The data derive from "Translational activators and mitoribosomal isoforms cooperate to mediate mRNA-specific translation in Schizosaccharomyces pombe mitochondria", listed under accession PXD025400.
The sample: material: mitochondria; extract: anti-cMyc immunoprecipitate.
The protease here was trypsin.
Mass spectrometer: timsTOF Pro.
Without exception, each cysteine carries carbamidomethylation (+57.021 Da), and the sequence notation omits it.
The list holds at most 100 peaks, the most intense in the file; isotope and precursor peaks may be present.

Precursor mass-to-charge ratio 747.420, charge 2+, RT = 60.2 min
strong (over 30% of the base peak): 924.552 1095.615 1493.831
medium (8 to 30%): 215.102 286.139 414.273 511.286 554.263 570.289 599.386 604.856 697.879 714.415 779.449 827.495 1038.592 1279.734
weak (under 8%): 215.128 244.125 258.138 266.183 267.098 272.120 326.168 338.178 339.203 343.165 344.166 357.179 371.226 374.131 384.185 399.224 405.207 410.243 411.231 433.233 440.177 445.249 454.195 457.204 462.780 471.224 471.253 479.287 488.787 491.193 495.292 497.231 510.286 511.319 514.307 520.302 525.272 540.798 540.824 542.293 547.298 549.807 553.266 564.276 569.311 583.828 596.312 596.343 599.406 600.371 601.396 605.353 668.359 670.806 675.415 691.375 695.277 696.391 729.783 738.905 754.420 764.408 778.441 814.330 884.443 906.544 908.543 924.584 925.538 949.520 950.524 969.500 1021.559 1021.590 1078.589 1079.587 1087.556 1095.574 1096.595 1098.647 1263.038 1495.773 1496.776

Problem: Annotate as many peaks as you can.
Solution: b2 215.102, b3 286.139, int PID 326.168, int DALG 357.179, a4 371.226, b4 399.224, y4 414.273, y9++ 462.780, y10-NH3++ 511.286, a6 542.293, b6-NH3 553.266, b6 570.289, y12-NH3++ 596.343, y6 599.386, y12++ 604.856, y12++ M+1 605.353, y14++ 697.879, y7 714.415, parent-NH3++ 738.905, y8 827.495, y9-H2O 906.544, y9 924.552, y10-NH3 1021.559, y10 1038.592, y11-NH3 1078.589, y11-NH3 M+1 1079.587, y11 1095.615, y13 1279.734, parent 1493.831

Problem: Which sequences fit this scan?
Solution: VDALGNPIDGKGPIK
Match confidence: firm

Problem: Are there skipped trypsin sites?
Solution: 1, after K11.

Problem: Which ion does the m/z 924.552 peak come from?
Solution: Identity of m/z 924.552: y9 - the last 9 residues (PIDGKGPIK), charge 1+.

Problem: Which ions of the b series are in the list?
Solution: b2, b3, b4 and b6.

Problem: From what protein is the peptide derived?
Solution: ATP synthase subunit alpha, mitochondrial (atp1, P24487), residues 136 to 150.